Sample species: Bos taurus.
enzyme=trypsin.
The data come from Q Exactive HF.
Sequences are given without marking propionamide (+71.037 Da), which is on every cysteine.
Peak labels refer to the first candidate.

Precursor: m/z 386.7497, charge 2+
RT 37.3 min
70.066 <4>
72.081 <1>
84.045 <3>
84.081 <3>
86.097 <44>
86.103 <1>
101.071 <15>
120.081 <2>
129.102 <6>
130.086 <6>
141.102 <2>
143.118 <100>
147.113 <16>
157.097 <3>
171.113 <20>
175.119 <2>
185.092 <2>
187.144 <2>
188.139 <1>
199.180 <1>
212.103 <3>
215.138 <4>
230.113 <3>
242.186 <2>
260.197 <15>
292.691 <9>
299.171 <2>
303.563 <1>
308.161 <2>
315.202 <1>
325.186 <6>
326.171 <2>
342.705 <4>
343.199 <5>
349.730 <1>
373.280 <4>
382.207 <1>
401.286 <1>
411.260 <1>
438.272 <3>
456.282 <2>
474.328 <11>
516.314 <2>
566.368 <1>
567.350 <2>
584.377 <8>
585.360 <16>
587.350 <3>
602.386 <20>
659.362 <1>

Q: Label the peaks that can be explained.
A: y1 +K (147.113), y2 +L (260.197), y3 +I (373.280), y4 +T (474.328), y5 +Q (602.386), b2 +GL (171.113), b3 +Q (299.171), y1-H2O (129.102), y1-NH3 (130.086), y2-H2O (242.186), y5-H2O (584.377), y5-NH3 (585.360), y5-H2O++ (292.691), b4-H2O (382.207), a2 (143.118), internal-TI-CO (187.144), internal-QT-H2O (212.103), internal-TI (215.138), internal-QT (230.113), internal-LQT-H2O (325.186), internal-LQT (343.199), internal-LQTI (456.282), immonium Q-NH3 (84.045), immonium K-NH3 (84.081), immonium L/I (86.097), immonium Q (101.071)

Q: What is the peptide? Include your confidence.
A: GLQTILK 99%

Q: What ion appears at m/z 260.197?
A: The signal at m/z 260.197 is annotated y2: the last 2 residues (LK), charge 1+.

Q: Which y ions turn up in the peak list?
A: y1, y2, y3, y4 and y5.